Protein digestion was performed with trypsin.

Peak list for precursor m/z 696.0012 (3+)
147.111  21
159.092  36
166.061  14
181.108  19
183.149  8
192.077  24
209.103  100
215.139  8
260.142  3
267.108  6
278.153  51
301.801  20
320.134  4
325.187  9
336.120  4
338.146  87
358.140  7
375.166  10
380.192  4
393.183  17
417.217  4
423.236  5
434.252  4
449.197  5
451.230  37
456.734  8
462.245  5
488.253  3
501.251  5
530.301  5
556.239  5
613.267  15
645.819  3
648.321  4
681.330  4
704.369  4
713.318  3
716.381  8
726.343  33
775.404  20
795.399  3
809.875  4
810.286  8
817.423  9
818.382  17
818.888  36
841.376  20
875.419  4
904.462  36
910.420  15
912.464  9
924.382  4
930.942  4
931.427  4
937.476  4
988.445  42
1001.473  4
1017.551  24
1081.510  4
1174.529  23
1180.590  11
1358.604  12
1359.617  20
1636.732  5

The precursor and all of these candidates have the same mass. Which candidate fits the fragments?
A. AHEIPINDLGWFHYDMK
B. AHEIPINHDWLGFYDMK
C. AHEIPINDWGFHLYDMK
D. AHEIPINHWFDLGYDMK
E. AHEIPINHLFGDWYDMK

Answer: D

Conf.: firm, 99%
Ions assigned: b(2) 209.103, b(3) 338.146, y(2) 278.153, y(8) 988.445, b(4) 451.230, imm W 159.092, y(6) 726.343, y(9) 1174.529, y(1) 147.111, y(7) 841.376, b(7) 775.404, a(2) 181.108, y(13)++ 818.382, y(3) 393.183, y(5) 613.267, y(3)-H2O 375.166, internal PIN 325.187, b(8) 912.464, b(8)++ 456.734, internal HE 267.108, a(4) 423.236, internal PINH 462.245, y(4) 556.239, internal PINHW 648.321, b(3)-H2O 320.134, internal HEI 380.192, y(15)-NH3++ 930.942, y(13)-NH3++ 809.875, internal GYD 336.120, b(9)-NH3 1081.510, y(2)-H2O 260.142, y(11)++ 713.318